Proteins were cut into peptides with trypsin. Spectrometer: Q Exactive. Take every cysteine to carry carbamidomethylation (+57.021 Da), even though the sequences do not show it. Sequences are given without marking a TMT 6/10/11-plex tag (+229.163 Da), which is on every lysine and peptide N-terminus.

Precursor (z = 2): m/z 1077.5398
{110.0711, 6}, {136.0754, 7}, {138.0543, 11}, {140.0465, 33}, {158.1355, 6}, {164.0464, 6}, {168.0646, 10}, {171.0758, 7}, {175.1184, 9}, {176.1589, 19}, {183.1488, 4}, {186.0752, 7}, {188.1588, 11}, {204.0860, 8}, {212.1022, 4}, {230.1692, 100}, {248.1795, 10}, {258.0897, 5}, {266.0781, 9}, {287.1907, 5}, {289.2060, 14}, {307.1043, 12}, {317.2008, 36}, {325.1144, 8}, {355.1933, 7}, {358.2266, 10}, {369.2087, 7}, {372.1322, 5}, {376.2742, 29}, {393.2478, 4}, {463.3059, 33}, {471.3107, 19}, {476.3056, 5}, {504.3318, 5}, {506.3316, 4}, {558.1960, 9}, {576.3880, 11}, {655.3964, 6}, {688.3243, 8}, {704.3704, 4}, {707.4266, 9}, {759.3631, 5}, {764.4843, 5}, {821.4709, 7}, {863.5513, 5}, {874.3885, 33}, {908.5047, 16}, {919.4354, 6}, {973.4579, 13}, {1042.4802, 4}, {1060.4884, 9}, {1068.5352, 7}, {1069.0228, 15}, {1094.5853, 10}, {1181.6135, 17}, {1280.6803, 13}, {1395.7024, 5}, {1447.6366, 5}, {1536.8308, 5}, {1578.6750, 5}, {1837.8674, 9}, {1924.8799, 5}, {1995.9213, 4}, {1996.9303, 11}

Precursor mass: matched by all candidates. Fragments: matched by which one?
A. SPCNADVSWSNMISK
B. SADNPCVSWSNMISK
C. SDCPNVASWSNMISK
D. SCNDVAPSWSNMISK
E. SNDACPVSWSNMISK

Option A. Matched b and y fragment ions: 20 for A, 17 for B, 15 for C, 15 for D and 17 for E.

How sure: near certain, 99%
Peak annotations: 376.27 y(1) | 463.31 y(2) | 576.39 y(3) | 707.43 y(4) | 821.47 y(5) | 908.50 y(6) | 1094.59 y(7) | 1181.61 y(8) | 1280.68 y(9) | 1395.70 y(10) | 1837.87 y(14) | 919.44 y(14)++ | 317.20 b(1) | 688.32 b(4) | 759.36 b(5) | 874.39 b(6) | 973.46 b(7) | 1060.49 b(8) | 1447.64 b(11) | 1578.68 b(12) | 1042.48 b(8)-H2O | 289.21 a(1) | 1068.54 p-H2O++ | 1069.02 p-NH3++ | 258.09 internal PC | 372.13 internal PCN | 558.20 internal PCNAD | 230.17 intact tag